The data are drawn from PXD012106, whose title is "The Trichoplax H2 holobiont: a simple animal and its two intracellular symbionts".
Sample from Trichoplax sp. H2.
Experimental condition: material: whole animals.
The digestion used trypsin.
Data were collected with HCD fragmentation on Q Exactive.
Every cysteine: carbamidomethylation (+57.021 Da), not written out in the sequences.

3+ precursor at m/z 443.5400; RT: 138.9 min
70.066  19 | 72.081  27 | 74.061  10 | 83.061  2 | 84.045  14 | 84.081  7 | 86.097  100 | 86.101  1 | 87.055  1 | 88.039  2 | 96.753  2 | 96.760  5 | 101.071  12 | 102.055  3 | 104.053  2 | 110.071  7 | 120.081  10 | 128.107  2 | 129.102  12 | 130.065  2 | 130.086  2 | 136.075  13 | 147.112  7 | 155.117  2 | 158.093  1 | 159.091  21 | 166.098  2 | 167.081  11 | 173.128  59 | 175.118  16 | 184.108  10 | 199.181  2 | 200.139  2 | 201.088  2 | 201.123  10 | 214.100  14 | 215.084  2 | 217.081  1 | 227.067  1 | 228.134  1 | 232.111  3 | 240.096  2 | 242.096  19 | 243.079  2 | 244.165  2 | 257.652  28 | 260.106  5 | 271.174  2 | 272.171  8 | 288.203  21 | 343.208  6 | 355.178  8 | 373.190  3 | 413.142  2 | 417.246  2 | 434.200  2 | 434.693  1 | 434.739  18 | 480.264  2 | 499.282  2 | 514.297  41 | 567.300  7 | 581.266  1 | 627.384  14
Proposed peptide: TVEDWMSHAPR - 99%
PTMs: none
Theoretical neutral mass: 1327.5979 Da
Bonds covered: 6 of 10
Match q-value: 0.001
Protein: Glycosyl hydrolase family 13 catalytic domain-containing protein (TRIADDRAFT_52838, B3RKN9)
Observed mass: 1327.598 Da
Order taken from the database: T1-V2, E3-M6
What each peak is:
70.066  19 "immonium P" | 72.081  27 "immonium V" | 74.061  10 "a1" | 83.061  2 "none" | 84.045  14 "immonium E-H2O" | 84.081  7 "none" | 86.097  100 "none" | 86.101  1 "none" | 87.055  1 "none" | 88.039  2 "immonium D" | 96.753  2 "none" | 96.760  5 "none" | 101.071  12 "none" | 102.055  3 "immonium E" | 104.053  2 "immonium M" | 110.071  7 "immonium H" | 120.081  10 "none" | 128.107  2 "none" | 129.102  12 "none" | 130.065  2 "none" | 130.086  2 "none" | 136.075  13 "none" | 147.112  7 "none" | 155.117  2 "none" | 158.093  1 "y1-NH3" | 159.091  21 "immonium W" | 166.098  2 "none" | 167.081  11 "none" | 173.128  59 "a2" | 175.118  16 "y1" | 184.108  10 "none" | 199.181  2 "none" | 200.139  2 "none" | 201.088  2 "none" | 201.123  10 "b2" | 214.100  14 "none" | 215.084  2 "none" | 217.081  1 "none" | 227.067  1 "none" | 228.134  1 "none" | 232.111  3 "none" | 240.096  2 "none" | 242.096  19 "none" | 243.079  2 "none" | 244.165  2 "none" | 257.652  28 "none" | 260.106  5 "none" | 271.174  2 "none" | 272.171  8 "y2" | 288.203  21 "none" | 343.208  6 "y3" | 355.178  8 "none" | 373.190  3 "none" | 413.142  2 "none" | 417.246  2 "none" | 434.200  2 "y7-NH3^2+" | 434.693  1 "none" | 434.739  18 "none" | 480.264  2 "y4" | 499.282  2 "none" | 514.297  41 "none" | 567.300  7 "y5" | 581.266  1 "none" | 627.384  14 "none"
Apparently also in the isolation window: QMLPEIR (2+), giving b2 260.106, y2 288.203, b3 373.190, y3 417.246, y4 514.297, y5 627.384